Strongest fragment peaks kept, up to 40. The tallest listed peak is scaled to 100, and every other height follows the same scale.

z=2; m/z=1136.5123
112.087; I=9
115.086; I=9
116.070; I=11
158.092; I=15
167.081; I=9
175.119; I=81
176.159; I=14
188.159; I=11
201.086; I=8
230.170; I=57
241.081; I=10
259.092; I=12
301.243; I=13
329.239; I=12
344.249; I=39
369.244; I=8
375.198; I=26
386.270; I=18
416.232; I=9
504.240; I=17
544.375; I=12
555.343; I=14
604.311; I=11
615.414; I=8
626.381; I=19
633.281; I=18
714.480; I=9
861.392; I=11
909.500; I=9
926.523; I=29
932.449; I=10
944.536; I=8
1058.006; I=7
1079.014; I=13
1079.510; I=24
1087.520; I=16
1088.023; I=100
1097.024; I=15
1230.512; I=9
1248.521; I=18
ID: [TMT6plex]-RSVAVS[Phospho]DEEEVEEEAER, favoured; [TMT6plex]-RS[Phospho]VAVSDEEEVEEEAER, outside chance
Precursor neutral mass: 2271.010 Da
What each peak is for the first candidate: 112.087 is immonium R-NH3; 158.092 is y1-NH3+; 175.119 is y1+; 201.086 is int(EA); 230.170 is whole tag; 241.081 is int(EE-H2O); 259.092 is int(EE); 375.198 is y3+; 386.270 is b1+; 504.240 is y4+; 544.375 is a3+; 555.343 is b3-NH3+; 626.381 is b4-NH3+; 633.281 is y5+; 861.392 is y7+; 926.523 is b7-H3PO4+; 1087.520 is precursor-H3PO4++; 1230.512 is y10-H2O+; 1248.521 is y10+

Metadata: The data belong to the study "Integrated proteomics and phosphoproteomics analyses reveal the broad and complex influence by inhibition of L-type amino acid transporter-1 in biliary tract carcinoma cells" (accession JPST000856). The biological material was derived from Homo sapiens. Enzyme: trypsin. The mass spectrometer used for acquisition was Q Exactive.